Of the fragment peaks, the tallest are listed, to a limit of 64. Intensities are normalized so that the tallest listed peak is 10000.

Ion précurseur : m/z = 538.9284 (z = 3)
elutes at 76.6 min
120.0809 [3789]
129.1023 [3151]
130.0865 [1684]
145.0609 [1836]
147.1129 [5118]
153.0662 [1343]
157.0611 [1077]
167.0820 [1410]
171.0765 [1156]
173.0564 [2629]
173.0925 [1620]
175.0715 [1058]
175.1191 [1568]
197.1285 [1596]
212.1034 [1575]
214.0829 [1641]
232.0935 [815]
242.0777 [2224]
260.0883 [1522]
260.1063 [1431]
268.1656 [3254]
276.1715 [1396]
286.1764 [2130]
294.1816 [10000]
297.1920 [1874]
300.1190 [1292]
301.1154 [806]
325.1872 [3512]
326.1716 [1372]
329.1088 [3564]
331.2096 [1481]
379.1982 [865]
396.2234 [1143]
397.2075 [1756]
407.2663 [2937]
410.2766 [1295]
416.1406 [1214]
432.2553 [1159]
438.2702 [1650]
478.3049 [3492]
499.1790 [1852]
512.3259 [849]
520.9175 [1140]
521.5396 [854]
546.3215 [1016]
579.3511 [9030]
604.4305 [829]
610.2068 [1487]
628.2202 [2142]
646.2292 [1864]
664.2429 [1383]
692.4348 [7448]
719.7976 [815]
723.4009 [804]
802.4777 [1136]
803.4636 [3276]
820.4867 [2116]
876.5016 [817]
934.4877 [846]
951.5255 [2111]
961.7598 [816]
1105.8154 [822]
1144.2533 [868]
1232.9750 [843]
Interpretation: DGSSSTEMQLTAIFK (confidence 0.99)
Calculated monoisotopic mass: 1613.7607 Da; Mass error: +1.7 ppm; Organism: Homo sapiens
Ions assigned:
120.0809 [3789] [imm(F)]
129.1023 [3151] [y1-18]
130.0865 [1684] [y1-17]
145.0609 [1836] [a2]
147.1129 [5118] [y1]
153.0662 [1343] [n/a]
157.0611 [1077] [int(SS-18)]
167.0820 [1410] [n/a]
171.0765 [1156] [n/a]
173.0564 [2629] [b2]
173.0925 [1620] [int(TA)]
175.0715 [1058] [int(SS)]
175.1191 [1568] [n/a]
197.1285 [1596] [n/a]
212.1034 [1575] [n/a]
214.0829 [1641] [n/a]
232.0935 [815] [a3]
242.0777 [2224] [b3-18]
260.0883 [1522] [b3]
260.1063 [1431] [int(MQ)]
268.1656 [3254] [int(LTA-18)]
276.1715 [1396] [y2-18]
286.1764 [2130] [int(LTA)]
294.1816 [10000] [y2]
297.1920 [1874] [n/a]
300.1190 [1292] [n/a]
301.1154 [806] [n/a]
325.1872 [3512] [n/a]
326.1716 [1372] [n/a]
329.1088 [3564] [b4-18]
331.2096 [1481] [n/a]
379.1982 [865] [n/a]
396.2234 [1143] [n/a]
397.2075 [1756] [n/a]
407.2663 [2937] [y3]
410.2766 [1295] [n/a]
416.1406 [1214] [b5-18]
432.2553 [1159] [n/a]
438.2702 [1650] [n/a]
478.3049 [3492] [y4]
499.1790 [1852] [n/a]
512.3259 [849] [n/a]
520.9175 [1140] [n/a]
521.5396 [854] [n/a]
546.3215 [1016] [n/a]
579.3511 [9030] [y5]
604.4305 [829] [n/a]
610.2068 [1487] [n/a]
628.2202 [2142] [n/a]
646.2292 [1864] [b7-18]
664.2429 [1383] [b7]
692.4348 [7448] [y6]
719.7976 [815] [n/a]
723.4009 [804] [n/a]
802.4777 [1136] [y7-18]
803.4636 [3276] [y7-17]
820.4867 [2116] [y7]
876.5016 [817] [n/a]
934.4877 [846] [n/a]
951.5255 [2111] [y8]
961.7598 [816] [n/a]
1105.8154 [822] [n/a]
1144.2533 [868] [n/a]
1232.9750 [843] [n/a]

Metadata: The sample originates from Homo sapiens. Conditions of this sample: clinical group: histologically normal; time: adult; material: retina; extract: basic reversed-phase peptide fractionation; method: basic reversed-phase fractionation, LTQ Orbitrap Elite; fraction: 17. The digestion used trypsin. Method used for fragmentation: HCD.